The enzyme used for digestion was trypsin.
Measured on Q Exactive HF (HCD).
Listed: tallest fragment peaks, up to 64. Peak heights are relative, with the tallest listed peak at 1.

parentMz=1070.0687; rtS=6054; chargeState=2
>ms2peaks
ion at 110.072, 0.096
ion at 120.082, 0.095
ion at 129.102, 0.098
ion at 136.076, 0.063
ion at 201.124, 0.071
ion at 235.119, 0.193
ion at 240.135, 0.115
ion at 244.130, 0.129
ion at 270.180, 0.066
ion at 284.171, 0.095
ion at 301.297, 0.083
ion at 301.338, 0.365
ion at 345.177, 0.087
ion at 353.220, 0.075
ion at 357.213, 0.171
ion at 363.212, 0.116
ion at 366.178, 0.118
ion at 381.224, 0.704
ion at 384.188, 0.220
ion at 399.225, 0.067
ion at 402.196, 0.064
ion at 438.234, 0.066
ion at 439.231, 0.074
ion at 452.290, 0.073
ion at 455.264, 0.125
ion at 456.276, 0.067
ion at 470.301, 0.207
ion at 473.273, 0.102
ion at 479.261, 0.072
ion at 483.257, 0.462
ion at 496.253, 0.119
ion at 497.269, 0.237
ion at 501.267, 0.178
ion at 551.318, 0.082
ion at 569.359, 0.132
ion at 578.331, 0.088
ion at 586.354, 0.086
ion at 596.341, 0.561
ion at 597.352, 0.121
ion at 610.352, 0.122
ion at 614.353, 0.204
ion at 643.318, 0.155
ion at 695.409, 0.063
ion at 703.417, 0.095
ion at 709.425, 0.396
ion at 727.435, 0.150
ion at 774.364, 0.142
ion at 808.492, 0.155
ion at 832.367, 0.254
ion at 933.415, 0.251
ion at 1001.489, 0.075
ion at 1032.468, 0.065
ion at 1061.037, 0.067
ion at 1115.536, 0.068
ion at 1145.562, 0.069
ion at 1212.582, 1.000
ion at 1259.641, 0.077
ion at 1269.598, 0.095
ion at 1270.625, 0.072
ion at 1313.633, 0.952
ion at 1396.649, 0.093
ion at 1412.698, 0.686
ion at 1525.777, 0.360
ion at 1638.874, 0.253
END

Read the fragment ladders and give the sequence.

Precursor m/z 1070.0687, charge 2+, neutral mass 2138.123 Da.

The y series goes from the C-terminus, and its starting value is water plus a proton (19.018):
y2 284.171: +265.153 = a gap that fits H + K (order open)
y3 381.224: +97.053 = P
y4 496.253: +115.029 = D
y5 643.318: +147.065 = F
y6 774.364: +131.046 = M
y8 1001.489: +227.125 = a gap that fits A + R, or L/I + N, or Q + V (order open)
y9 1115.536: +114.047 = N
y10 1212.582: +97.046 = P
y11 1313.633: +101.051 = T
y12 1412.698: +99.065 = V
y13 1525.777: +113.079 = L/I
y14 1638.874: +113.097 = L/I
Remainder from the last y ion to MH+: 500.26 = a gap of unknown composition

b series, N-terminal residue first, counted from a proton (1.007):
b(n) 345.177: +344.170 = a gap of unknown composition
b(n) 402.196: +57.019 = G
b(n) 501.267: +99.071 = V
b(n) 614.353: +113.086 = L/I
b(n) 727.435: +113.082 = L/I

Sequence with mass gaps: (344.170 Da)GVLLVTPN(227.125 Da)MFDP(265.153 Da). Leu and Ile weigh the same, so both are written L.

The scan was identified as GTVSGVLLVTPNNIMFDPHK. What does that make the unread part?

- GTVS: calculated 344.170, observed 344.170
- NI: calculated 227.127, observed 227.125
- HK: calculated 265.154, observed 265.153
Total: 2138.119 Da calculated, 2138.123 Da from the precursor.

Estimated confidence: 99%
Interpreted peaks: 284.171 y2; 381.224 y3; 496.253 y4; 643.318 y5; 774.364 y6; 1001.489 y8; 1115.536 y9; 1212.582 y10; 1313.633 y11; 1412.698 y12; 1525.777 y13; 1638.874 y14; 345.177 b4; 402.196 b5; 501.267 b6; 614.353 b7; 727.435 b8; 129.102 y1-H2O; 363.212 y3-H2O; 240.135 b3-H2O; 384.188 b5-H2O; 483.257 b6-H2O; 596.341 b7-H2O; 709.425 b8-H2O; 808.492 b9-H2O; 473.273 a6; 586.354 a7; 201.124 internal TV; 235.119 internal PH; 244.130 internal VSG; 270.180 internal GVL; 357.213 internal SGVL; 439.231 internal PNNI; 110.072 H immonium; 120.082 F immonium